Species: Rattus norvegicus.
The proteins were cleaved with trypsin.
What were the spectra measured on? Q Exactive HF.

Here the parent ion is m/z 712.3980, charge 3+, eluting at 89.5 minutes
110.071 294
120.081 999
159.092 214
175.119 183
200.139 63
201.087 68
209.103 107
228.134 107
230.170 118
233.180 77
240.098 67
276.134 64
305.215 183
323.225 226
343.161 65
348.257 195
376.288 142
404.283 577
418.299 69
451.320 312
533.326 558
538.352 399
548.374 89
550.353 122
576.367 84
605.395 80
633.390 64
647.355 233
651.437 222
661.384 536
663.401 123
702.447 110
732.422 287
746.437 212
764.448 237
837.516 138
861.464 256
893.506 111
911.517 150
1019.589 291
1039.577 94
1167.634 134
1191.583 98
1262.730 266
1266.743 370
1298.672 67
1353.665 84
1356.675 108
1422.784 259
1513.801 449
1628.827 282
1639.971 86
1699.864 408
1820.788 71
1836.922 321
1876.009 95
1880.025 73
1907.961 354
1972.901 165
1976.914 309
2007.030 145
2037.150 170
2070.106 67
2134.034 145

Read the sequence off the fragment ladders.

The precursor ion at m/z 712.3980 carries charge 3+, so its neutral mass is 2134.172 Da.

Series: y; read from: C-terminus; start: water plus a proton (19.018):
y1 451.320: +432.302 = K(+304.21)
y2 538.352: +87.032 = S
y3 651.437: +113.085 = L/I
y4 837.516: +186.079 = W
The last y ion falls 1297.66 short of MH+, which corresponds to a gap of unknown composition

b ladder as read from the N-terminus, with a proton (1.007) as the base:
b ion 576.367: +575.360 = a gap of unknown composition
b ion 663.401: +87.034 = S
b ion 764.448: +101.047 = T
b ion 911.517: +147.069 = F
b ion 1039.577: +128.060 = Q
b ion 1167.634: +128.057 = Q
b ion 1298.672: +131.038 = M

So far the sequence reads {575.360}STFQQMWLSK(tmtpro), with masses in place of the unread parts. Mass does not tell L from I, so L stands for either.

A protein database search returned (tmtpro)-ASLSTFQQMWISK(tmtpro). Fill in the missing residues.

575.360 = (tmtpro)-ASL (calculated 575.360)
Its calculated mass is 2134.174 Da, and the precursor gives 2134.172.

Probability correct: 99%
Assigned peaks: y1 451.320, y2 538.352, y3 651.437, y4 837.516, b3 576.367, b4 663.401, b5 764.448, b6 911.517, b7 1039.577, b8 1167.634, b9 1298.672, b5-H2O 746.437, b6-H2O 893.506, a1 348.257, a3 548.374, immonium F 120.081, immonium W 159.092, whole tag 305.215